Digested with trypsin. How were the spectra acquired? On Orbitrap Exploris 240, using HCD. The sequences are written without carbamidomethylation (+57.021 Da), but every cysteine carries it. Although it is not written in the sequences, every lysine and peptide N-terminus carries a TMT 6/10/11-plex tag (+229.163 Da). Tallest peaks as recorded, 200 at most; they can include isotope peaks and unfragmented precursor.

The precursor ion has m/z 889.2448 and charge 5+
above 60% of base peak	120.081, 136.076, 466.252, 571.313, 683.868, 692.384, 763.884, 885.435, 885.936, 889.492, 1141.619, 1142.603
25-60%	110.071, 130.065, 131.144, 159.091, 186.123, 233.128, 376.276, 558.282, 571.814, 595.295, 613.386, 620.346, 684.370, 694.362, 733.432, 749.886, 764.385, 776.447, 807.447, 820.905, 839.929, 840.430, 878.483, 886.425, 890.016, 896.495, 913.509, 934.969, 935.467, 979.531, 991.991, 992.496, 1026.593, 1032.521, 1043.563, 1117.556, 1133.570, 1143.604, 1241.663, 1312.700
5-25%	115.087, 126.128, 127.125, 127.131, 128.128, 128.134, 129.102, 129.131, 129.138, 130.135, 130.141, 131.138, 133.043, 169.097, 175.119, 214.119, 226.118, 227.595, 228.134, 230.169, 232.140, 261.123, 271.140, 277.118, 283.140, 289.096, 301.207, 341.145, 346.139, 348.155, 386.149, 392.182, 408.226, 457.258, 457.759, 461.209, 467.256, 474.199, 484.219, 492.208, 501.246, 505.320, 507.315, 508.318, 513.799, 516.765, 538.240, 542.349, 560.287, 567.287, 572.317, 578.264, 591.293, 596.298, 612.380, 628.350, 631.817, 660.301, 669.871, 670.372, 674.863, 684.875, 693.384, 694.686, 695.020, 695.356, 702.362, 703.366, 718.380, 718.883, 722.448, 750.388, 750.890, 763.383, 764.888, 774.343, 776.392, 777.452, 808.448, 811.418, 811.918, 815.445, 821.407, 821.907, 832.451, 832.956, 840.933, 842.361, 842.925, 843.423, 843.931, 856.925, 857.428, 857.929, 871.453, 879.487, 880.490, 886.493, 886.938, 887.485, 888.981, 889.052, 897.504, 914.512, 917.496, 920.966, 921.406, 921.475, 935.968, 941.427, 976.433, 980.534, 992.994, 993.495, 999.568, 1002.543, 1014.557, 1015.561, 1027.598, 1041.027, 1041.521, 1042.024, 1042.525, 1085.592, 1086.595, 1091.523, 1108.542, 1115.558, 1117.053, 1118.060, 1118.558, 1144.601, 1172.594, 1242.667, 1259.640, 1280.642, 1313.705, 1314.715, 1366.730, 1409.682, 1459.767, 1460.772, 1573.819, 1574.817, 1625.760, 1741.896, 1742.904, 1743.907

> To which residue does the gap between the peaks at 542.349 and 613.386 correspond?
The spacing comes out at 71.037. That corresponds to alanine (A), residue mass 71.037.

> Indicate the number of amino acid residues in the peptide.
A total of 38 residues.

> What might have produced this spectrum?
ALQAYHLDPQCWGVNVQPYSGSPANFAVYTALVEPHGR
Match probability: 99%

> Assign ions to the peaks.
110.07 immonium H | 120.08 immonium F | 126.13 reporter ion | 127.13 reporter ion | 127.13 reporter ion | 128.13 reporter ion | 128.13 reporter ion | 129.13 reporter ion | 129.14 reporter ion | 130.14 reporter ion | 130.14 reporter ion | 131.14 reporter ion | 131.14 reporter ion | 133.04 immonium C(cam) | 136.08 immonium Y | 159.09 immonium W | 169.10 PA internal | 175.12 y1 | 186.12 VN-28 internal | 214.12 VN internal | 226.12 PQ internal | 228.13 VQ internal | 230.17 intact tag | 232.14 y2 | 233.13 PY-28 internal | 261.12 PY internal | 271.14 GVN internal | 283.14 PAN internal | 289.10 QC internal | 301.21 b1 | 341.15 DPQ internal | 348.16 PYS internal | 386.15 PQC internal | 457.26 b6^2 | 457.76 b6^2 iso1 | 466.25 y4 | 467.26 y4 iso1 | 492.21 PYSGS internal | 501.25 PANFA internal | 513.80 b7^2 | 542.35 b3 | 571.31 b8^2 | 571.81 b8^2 iso1 | 572.32 b8^2 iso2 | 578.26 y5-17 | 595.30 y5 | 596.30 y5 iso1 | 613.39 b4 | 674.86 b10-18^2 | 683.87 b10^2 | 684.37 b10^2 iso1 | 684.88 b10^2 iso2 | 694.36 y6 | 763.88 b11^2 | 764.39 b11^2 iso1 | 764.89 b11^2 iso2 | 776.45 b5 | 777.45 b5 iso1 | 807.45 y7 | 808.45 y7 iso1 | 856.93 b12^2 | 857.43 b12^2 iso1 | 857.93 b12^2 iso2 | 871.45 y16^2 | 878.48 y8 | 879.49 y8 iso1 | 880.49 y8 iso2 | 885.44 b13^2 | 885.94 b13^2 iso1 | 913.51 b6 | 914.51 b6 iso1 | 934.97 b14^2 | 935.47 b14^2 iso1 | 935.97 b14^2 iso2 | 979.53 y9 | 980.53 y9 iso1 | 991.99 b15^2 | 992.50 b15^2 iso1 | 992.99 b15^2 iso2 | 993.50 b15^2 iso3 | 1026.59 b7 | 1027.60 b7 iso1 | 1032.52 b16-18^2 | 1041.52 b16^2 | 1042.02 b16^2 iso1 | 1042.53 b16^2 iso2 | 1108.54 y21-17^2 | 1117.05 y21^2 | 1117.56 y21^2 iso1 | 1118.06 y21^2 iso2 | 1118.56 y21^2 iso3 | 1141.62 b8 | 1142.60 y10 | 1143.60 y10 iso1 | 1144.60 y10 iso2 | 1241.66 y11 | 1242.67 y11 iso1 | 1312.70 y12 | 1313.71 y12 iso1 | 1314.72 y12 iso2 | 1366.73 b10 | 1459.77 y13 | 1460.77 y13 iso1 | 1573.82 y14 | 1574.82 y14 iso1 | 1741.90 y16 | 1742.90 y16 iso1 | 1743.91 y16 iso2
Probable second peptide in the scan: ISFDPQDTFESEFYLDEK (3+, m/z 890.11): 376.28 y1 | 505.32 y2 | 620.35 y3 | 692.38 b4 | 733.43 y4 | 896.50 y5 | 917.50 b6 | 1043.56 y6 | 1133.57 b8 | 1259.64 y8 | 1280.64 b9 | 1409.68 b10 | 1625.76 b12